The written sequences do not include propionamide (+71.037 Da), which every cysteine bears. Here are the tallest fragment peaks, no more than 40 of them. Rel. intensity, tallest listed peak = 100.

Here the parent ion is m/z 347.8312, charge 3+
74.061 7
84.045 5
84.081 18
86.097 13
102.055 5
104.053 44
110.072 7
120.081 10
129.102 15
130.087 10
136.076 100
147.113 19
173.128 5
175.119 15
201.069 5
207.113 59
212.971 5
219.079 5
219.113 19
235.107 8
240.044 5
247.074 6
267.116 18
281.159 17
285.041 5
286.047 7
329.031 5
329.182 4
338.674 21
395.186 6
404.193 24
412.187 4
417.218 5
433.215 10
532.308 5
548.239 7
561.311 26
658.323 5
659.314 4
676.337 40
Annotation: 147.113: y1 +K, 74.061: y1++, 561.311: y5, 281.159: y5++, 676.337: y6 +D, 338.674: y6++, 404.193: y7++ +M, 235.107: b2 +AY, 129.102: y1-H2O, 130.087: y1-NH3, 658.323: y6-H2O, 659.314: y6-NH3, 395.186: y7-H2O++, 207.113: a2, 219.079: internal MD-CO, 247.074: internal MD, 84.081: imm(K-NH3), 104.053: imm(M), 136.076: imm(Y)
What it could be:
- AYMDGSNRK | very strong
Monoisotopic mass: 1040.4709 Da
Mass error: +0.8 ppm
Intensity explained: 73%
Bonds covered: 4 of 8
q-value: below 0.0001
Organism: Bos taurus
Residues the ladder does not order: A1-Y2, G5-R8

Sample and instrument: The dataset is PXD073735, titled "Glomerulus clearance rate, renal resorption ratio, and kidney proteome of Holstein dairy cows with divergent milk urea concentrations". The sample is from Bos taurus. Experimental condition: strain: German Holstein; material: kidney cortex and medulla; medium: total mixed ration, 15% crude protein. The digestion used trypsin. Spectra were acquired on Q Exactive HF.